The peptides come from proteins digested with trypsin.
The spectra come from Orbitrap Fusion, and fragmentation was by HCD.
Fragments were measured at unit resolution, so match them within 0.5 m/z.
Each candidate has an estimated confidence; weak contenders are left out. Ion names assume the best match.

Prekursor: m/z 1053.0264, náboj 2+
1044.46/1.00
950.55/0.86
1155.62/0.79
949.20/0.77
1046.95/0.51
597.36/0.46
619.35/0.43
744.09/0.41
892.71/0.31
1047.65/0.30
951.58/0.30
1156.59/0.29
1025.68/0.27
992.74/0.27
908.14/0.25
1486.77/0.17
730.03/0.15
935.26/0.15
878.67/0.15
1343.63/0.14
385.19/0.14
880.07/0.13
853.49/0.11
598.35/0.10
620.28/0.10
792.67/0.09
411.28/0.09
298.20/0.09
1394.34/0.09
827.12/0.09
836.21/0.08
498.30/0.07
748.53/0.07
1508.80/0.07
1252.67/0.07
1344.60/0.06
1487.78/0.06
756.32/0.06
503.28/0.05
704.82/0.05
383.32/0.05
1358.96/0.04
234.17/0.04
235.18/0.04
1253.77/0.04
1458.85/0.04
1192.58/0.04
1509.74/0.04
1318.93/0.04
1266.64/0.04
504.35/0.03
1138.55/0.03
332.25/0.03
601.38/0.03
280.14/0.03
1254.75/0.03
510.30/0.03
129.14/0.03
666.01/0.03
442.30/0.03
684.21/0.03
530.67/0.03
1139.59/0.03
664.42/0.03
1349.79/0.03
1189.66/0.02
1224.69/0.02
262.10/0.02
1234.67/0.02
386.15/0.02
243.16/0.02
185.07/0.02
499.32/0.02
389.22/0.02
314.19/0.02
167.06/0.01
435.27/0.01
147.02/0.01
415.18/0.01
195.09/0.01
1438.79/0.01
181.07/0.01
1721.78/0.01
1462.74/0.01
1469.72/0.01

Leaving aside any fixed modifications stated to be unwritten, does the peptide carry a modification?
The answer is no.

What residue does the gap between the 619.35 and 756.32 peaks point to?
Measured gap 136.97 versus residue mass 137.06: a match to histidine (H).

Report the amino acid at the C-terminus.
Cysteine, written C.

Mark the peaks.
385.19 b3+; 386.15 b3+ 13C; 435.27 y4+; 597.36 b5+; 598.35 b5+ 13C; 601.38 y6-H2O+; 619.35 y6+; 620.28 y6+ 13C; 744.09 b13++; 756.32 y7+; 792.67 b14++; 827.12 b15-H2O++; 836.21 b15++; 853.49 y8+; 892.71 b16++; 949.20 b17++; 950.55 y9+; 951.58 y9+ 13C; 992.74 b18++; 1044.46 p-H2O++; 1138.55 b10-NH3+; 1139.59 b10-NH3+ 13C; 1155.62 b10+; 1156.59 b10+ 13C; 1192.58 y11+; 1224.69 a11+; 1234.67 b11-H2O+; 1252.67 b11+; 1253.77 b11+ 13C; 1349.79 b12+; 1458.85 a13+; 1469.72 b13-NH3+; 1486.77 b13+; 1487.78 b13+ 13C; 1508.80 y14+; 1509.74 y14+ 13C

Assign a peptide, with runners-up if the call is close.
{"VERPDSQTNKPPHPSLLSC": 0.99}

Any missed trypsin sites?
No.

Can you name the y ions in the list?
y4, y6, y7, y8, y9, y11 and y14.